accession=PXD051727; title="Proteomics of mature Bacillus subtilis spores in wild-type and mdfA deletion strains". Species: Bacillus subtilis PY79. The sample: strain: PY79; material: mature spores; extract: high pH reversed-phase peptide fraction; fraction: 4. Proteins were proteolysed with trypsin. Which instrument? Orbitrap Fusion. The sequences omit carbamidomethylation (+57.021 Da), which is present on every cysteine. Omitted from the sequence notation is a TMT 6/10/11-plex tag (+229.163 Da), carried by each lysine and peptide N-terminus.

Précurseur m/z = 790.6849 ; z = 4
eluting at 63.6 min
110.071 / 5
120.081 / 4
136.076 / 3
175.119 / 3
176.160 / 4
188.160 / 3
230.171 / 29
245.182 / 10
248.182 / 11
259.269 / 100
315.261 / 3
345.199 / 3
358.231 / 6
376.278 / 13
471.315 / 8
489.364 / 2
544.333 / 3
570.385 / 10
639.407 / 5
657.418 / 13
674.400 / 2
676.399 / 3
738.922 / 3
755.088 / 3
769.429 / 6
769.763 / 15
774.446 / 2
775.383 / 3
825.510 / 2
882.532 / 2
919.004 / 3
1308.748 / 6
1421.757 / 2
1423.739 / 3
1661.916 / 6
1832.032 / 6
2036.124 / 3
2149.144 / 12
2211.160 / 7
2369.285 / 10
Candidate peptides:
1. QLVSPAGNQGFGLNAEEENKEIK: 99%
Monoisotopic mass: 3158.7180 Da
Precursor error: -2.4 ppm
Matched intensity: 37%
Measured neutral mass: 3158.710 Da
Order not shown by the fragments: P5-A6, N8-Q9, G10-F11, G12-L13, E17-E21
Fragment matches: cleaved tag (230.171); y1+ (376.278); b4+ (657.418); b3+ (570.385); y2++ (245.182); b2+ (471.315); b1+ (358.231); y10+ (1661.916); y12+ (1832.032); b4-H2O+ (639.407); F immonium (120.081); y8++ (738.922); y14+ (2036.124); b6+ (825.510); b7+ (882.532); y7++ (674.400); y9++ (774.446); y2+ (489.364)